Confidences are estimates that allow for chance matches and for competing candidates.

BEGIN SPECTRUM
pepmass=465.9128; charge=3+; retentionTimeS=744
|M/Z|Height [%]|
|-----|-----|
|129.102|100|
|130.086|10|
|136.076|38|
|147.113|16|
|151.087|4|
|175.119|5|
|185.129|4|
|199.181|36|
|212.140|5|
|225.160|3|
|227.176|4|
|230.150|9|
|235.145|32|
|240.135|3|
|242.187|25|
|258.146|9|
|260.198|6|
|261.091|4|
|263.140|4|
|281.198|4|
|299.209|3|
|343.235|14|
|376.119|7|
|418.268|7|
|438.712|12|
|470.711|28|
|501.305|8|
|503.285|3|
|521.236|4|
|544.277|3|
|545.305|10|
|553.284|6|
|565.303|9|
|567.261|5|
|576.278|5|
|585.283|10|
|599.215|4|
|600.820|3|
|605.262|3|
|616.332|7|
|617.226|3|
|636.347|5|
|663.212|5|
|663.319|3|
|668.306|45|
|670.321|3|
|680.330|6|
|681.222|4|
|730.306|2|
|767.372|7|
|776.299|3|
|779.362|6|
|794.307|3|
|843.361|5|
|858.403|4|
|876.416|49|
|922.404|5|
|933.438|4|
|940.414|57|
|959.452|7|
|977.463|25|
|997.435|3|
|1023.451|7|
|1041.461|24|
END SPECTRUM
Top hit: IIKTPM[Dioxidation]DM[Oxidation]GTIK, fairly confident, 90%
Theoretical neutral mass: 1394.7149 Da
Bonds covered: 9 of 11
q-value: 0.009
Measured neutral mass: 1394.717 Da
Order not fixed by the main ion series: G9-T10
Peak labels:
y1-H2O: 129.102
y1-NH3: 130.086
y1: 147.113
a2: 199.181
b2: 227.176
y2-H2O: 242.187
y2: 260.198
y3-H2O: 343.235
PM[Dioxidation]D internal: 376.119
y4: 418.268
y8-CH4SO 2+: 438.712
y8 2+: 470.711
y5-CH4SO: 501.305
y9 2+: 521.236
y10-CH4SO 2+: 553.284
y5: 565.303
y10-H2O 2+: 576.278
y10 2+: 585.283
y6-CH4SO: 616.332
y6: 680.330
PM[Dioxidation]DM[Oxidation]GT internal: 681.222
y7-CH4SO: 779.362
y7: 843.361
y8-CH4SO: 876.416
y8-H2O: 922.404
y8: 940.414
y9-CH4SO: 977.463
y9-H2O: 1023.451
y9: 1041.461

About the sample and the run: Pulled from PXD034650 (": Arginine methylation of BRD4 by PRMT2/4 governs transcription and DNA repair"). Sample source (organism): Homo sapiens. The study asks how PRMT2/4-mediated arginine methylation regulates BRD4 in transcription and DNA repair. Myc-BRD4 expressed in HEK293T cells was immunoprecipitated, gel-separated and digested to map arginine methylation sites by LC-MS/MS. The proteins had been digested by trypsin. Measured on Orbitrap Fusion Lumos (HCD).